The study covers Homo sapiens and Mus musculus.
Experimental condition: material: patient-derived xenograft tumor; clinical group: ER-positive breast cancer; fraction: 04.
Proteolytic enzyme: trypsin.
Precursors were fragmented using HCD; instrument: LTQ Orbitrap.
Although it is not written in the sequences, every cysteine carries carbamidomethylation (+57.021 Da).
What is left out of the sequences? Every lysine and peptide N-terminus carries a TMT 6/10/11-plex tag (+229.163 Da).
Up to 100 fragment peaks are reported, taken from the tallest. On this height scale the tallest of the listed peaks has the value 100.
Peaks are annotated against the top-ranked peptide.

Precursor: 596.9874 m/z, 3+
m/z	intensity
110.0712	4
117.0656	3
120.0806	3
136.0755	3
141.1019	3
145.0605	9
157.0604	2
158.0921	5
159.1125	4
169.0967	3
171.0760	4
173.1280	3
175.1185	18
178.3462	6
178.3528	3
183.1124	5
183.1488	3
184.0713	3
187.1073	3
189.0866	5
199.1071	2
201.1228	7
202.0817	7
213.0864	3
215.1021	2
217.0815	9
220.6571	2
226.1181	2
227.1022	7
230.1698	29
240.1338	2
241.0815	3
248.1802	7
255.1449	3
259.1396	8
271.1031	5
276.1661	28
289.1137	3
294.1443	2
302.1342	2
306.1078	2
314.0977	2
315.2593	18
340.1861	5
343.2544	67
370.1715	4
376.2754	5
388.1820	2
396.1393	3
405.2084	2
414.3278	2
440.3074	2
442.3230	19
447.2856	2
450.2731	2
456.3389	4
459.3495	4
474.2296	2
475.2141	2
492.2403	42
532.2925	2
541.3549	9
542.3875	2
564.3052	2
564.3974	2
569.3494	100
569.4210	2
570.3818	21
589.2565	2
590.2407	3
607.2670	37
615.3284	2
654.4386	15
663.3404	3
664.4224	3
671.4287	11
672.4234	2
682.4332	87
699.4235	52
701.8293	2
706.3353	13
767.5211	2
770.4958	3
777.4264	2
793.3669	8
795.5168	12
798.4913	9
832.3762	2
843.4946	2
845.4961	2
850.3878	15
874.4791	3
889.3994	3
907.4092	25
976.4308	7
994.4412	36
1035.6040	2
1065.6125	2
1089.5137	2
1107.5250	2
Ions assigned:
117.0656  int(SG-CO)
145.0605  int(SG)
158.0921  y1-NH3+
159.1125  int(SV-CO)
169.0967  int(SV-H2O)
173.1280  int(LS-CO)
175.1185  y1+
183.1124  int(LS-H2O)
184.0713  int(SGG-H2O)
187.1073  int(SV)
189.0866  int(SE-CO)
199.1071  int(PE-CO)
201.1228  int(LS)
202.0817  int(SGG)
215.1021  int(VD)
217.0815  int(SE)
227.1022  int(PE)
230.1698  intact tag
259.1396  y2-NH3+
276.1661  y2+
289.1137  int(SGGS)
302.1342  int(SVD)
315.2593  a1+
340.1861  int(PEL)
343.2544  b1+
388.1820  y3-NH3+
405.2084  y3+
440.3074  b2+
474.2296  y4-H2O+
475.2141  y4-NH3+
492.2403  y4+
541.3549  a3+
569.3494  b3+
589.2565  y5-H2O+
590.2407  y5-NH3+
607.2670  y5+
654.4386  a4+
664.4224  b4-H2O+
682.4332  b4+
706.3353  y6+
767.5211  a5+
793.3669  y7+
795.5168  b5+
832.3762  y8-H2O+
850.3878  y8+
889.3994  y9-H2O+
907.4092  y9+
976.4308  y10-H2O+
994.4412  y10+
1065.6125  b9-H2O+
1089.5137  y11-H2O+
1107.5250  y11+
Candidates, best first:
1. IPELLSGGSVDSETR: 0.99
Modifications: only the fixed ones
Precursor error: -3.6 ppm
Backbone bonds with an ion: 14 of 14
Protein: Leukocyte elastase inhibitor (Serpinb9, O08797)
Observed mass: 1787.940 Da
Residues whose order the peaks leave open: none